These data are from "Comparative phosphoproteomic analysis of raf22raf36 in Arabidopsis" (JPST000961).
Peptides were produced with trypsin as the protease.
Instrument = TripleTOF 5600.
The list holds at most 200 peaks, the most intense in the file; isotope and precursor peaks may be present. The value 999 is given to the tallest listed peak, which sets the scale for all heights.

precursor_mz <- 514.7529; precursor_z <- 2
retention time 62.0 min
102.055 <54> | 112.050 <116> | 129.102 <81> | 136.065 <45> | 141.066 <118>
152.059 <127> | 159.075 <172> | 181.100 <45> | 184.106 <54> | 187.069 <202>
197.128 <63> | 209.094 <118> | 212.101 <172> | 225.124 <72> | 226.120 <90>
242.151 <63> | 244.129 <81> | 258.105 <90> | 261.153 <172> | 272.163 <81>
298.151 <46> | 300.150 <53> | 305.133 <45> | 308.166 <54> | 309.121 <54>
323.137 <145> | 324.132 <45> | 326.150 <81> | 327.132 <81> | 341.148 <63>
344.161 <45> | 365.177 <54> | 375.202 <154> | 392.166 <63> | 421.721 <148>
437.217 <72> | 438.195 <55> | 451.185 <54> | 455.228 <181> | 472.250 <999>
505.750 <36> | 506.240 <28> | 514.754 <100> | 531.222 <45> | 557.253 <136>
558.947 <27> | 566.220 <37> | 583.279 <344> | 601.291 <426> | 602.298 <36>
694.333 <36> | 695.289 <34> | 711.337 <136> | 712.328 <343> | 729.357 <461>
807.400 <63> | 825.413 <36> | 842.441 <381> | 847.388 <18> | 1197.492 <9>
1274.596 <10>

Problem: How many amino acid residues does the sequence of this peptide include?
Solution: 9 residues in total.

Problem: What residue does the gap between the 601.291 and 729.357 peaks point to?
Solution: Gap: 128.066 | Match: glutamine (Q) | Residue mass: 128.059

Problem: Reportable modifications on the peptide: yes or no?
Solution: No, there is none to report.

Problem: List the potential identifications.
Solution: GEIQEPNNK (very strong)

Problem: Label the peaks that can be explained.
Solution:
ion	m/z
imm. E	102.055
y1-H2O	129.102
a2	159.075
int PN-CO	184.106
b2	187.069
int PN	212.101
int IQ	242.151
y2-NH3	244.129
int QE	258.105
y2	261.153
a3	272.163
b3	300.150
y6++	365.177
y3	375.202
y7++	421.721
y4-NH3	455.228
y4	472.250
parent-H2O++	505.750
parent-NH3++	506.240
parent++	514.754
b5	557.253
y5-H2O	583.279
y5	601.291
y5 isotope	602.298
y6-H2O	711.337
y6-NH3	712.328
y6	729.357
y7-NH3	825.413
y7	842.441

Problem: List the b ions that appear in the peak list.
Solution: b2, b3 and b5.

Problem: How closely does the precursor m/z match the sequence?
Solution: Calculation gives m/z 514.7540, hence an error of -2.1 ppm.

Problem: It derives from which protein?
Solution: Oxalate--CoA ligase (AAE3, Q9SMT7), residues 352 to 360 (shared; other genes: 2).